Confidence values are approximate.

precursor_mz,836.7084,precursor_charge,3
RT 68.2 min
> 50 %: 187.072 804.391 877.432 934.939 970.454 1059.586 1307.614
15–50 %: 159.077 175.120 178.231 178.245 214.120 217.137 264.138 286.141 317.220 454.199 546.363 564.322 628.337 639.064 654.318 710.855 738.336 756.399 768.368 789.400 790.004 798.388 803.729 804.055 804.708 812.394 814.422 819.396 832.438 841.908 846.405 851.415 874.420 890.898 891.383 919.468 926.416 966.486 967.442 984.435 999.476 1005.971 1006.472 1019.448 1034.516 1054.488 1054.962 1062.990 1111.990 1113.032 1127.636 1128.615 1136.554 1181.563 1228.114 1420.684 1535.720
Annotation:
a2	159.077
b2	187.072
int VN	214.120
b3	286.141
y3	317.220
b5-NH3	454.199
y5	546.363
y12-H3PO4 2+	654.318
y13-H3PO4 2+	710.855
y14-H3PO4 2+	768.368
precursor-H3PO4 3+	804.055
precursor-H3PO4 3+ M+1	804.391
y15-H3PO4 2+	841.908
y16-H3PO4 2+	877.432
y15 2+	890.898
y8	919.468
y16 2+	926.416
y17-H3PO4 2+	934.939
y18-H3PO4 2+	970.454
y19-H3PO4 2+	1005.971
y19-H3PO4 2+ M+1	1006.472
y18 2+	1019.448
y9	1034.516
y19 2+	1054.962
y20-H3PO4 2+	1062.990
y20 2+	1111.990
y10	1181.563
y12-H3PO4	1307.614
y13-H3PO4	1420.684
y14-H3PO4	1535.720
Best hit: GEVNAADAFDIGS(+79.97)FDEEDTKGIK
Confidence: 99%
Modifications: phosphorylation on S13
Calculated mass: 2507.0741 Da
Mass error: +11.7 ppm
Matched intensity: 56%
Cleavages seen: 11 of 22
Neutral mass: 2507.103 Da
Order taken from the database: G1-E2, A6-D7, F9-S13, E16-D18, T19-K20, G21-K23

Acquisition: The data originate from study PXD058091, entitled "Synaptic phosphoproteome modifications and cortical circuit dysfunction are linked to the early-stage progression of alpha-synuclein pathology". Species: Mus musculus. Cortex homogenized in ammonium bicarbonate with inhibitors, acetone precipitated, reduced/alkylated (iodoethanol), barocycler trypsin digestion, C18 desalting, PolyMAC phosphopeptide enrichment; nanoLC C18 160-min gradient, Orbitrap Fusion Lumos DDA HCD. Conditions of this sample: strain: C57; material: sensorimotor cortex homogenate; treatment: alpha-synuclein preformed fibrils; time: 3 months post-injection; extract: phosphopeptide enrichment (PolyMAC). The enzyme used for digestion was trypsin. Instrument: Orbitrap Fusion Lumos; fragmentation: HCD.